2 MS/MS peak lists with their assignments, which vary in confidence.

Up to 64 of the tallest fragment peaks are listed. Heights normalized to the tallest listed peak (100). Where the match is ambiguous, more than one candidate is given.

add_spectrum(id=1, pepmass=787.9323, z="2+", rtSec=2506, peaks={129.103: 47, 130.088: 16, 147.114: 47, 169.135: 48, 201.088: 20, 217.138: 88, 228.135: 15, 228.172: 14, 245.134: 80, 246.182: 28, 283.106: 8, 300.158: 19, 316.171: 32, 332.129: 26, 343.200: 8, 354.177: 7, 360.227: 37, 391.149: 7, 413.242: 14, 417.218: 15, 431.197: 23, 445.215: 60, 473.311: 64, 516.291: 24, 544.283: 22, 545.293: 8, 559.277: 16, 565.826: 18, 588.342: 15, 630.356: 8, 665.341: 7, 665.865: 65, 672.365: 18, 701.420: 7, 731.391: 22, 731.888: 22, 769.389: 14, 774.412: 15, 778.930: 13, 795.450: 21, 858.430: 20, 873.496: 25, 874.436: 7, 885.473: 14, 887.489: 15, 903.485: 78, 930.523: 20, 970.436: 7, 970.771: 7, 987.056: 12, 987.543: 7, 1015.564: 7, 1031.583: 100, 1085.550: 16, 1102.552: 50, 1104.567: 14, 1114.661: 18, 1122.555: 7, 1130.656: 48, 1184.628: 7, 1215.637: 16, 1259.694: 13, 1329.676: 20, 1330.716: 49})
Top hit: LMAEVKDSLDINVK [confident]
Fragment assignments: y1-H2O at 129.103; y1-NH3 at 130.088; y1 at 147.114; internal-AE at 201.088; a2 at 217.138; internal-IN at 228.135; y2-H2O at 228.172; b2 at 245.134; y2 at 246.182; internal-AEV at 300.158; b3 at 316.171; internal-MAE at 332.129; y3-NH3 at 343.200; y3 at 360.227; a4 at 417.218; internal-MAEV at 431.197; b4 at 445.215; y4 at 473.311; y9 2+ at 516.291; b5 at 544.283; y10 2+ at 565.826; y5 at 588.342; y11 2+ at 630.356; b12 2+ at 665.341; y12 2+ at 665.865; y6 at 701.420; y13 2+ at 731.391; y13 2+ M+1 at 731.888; b7-H2O at 769.389; precursor-H2O 2+ at 778.930; b8 at 874.436; y8-H2O at 885.473; y8 at 903.485; y9 at 1031.583; b10 at 1102.552; y10 at 1130.656; b11 at 1215.637; y11 at 1259.694; b12 at 1329.676; y12 at 1330.716

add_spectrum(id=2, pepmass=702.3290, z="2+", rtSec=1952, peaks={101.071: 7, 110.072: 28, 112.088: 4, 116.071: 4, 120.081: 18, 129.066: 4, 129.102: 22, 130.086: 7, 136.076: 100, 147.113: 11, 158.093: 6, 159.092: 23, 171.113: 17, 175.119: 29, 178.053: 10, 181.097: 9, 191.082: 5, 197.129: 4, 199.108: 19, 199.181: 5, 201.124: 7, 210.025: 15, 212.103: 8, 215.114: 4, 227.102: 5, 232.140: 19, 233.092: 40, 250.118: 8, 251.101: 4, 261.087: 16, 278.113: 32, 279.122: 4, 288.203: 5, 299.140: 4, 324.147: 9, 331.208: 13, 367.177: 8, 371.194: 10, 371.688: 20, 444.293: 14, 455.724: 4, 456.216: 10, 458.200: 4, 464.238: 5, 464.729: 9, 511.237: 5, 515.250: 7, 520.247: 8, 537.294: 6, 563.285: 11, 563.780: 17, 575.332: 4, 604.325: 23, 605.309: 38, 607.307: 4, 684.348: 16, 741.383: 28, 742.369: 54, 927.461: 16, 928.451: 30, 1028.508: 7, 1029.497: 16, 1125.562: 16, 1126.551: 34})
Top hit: YNPTWHC[Carbamidomethyl]IVGR with an M+1 precursor [likely]; alternatively YN[Deamidated]PTWHC[Carbamidomethyl]IVGR [unlikely]
Fragment assignments, assuming the first: immonium H at 110.072; immonium R-NH3 at 112.088; immonium Y at 136.076; y1-NH3 at 158.093; immonium W at 159.092; internal-PT-CO at 171.113; y1 at 175.119; internal-PT-H2O at 181.097; internal-PT at 199.108; internal-NP at 212.103; y2-NH3 at 215.114; y2 at 232.140; a2 at 250.118; b2-NH3 at 261.087; b2 at 278.113; internal-WH at 324.147; y3 at 331.208; y6 2+ at 371.194; y4 at 444.293; y7-NH3 2+ at 455.724; b4-H2O at 458.200; y7 2+ at 464.238; y9 2+ at 563.285; y5 at 604.325; y6 at 741.383; y7 at 927.461; y8 at 1028.508; y9 at 1125.562

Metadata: The sample is from Homo sapiens. Proteins were proteolysed with trypsin. Peptides were fragmented with HCD.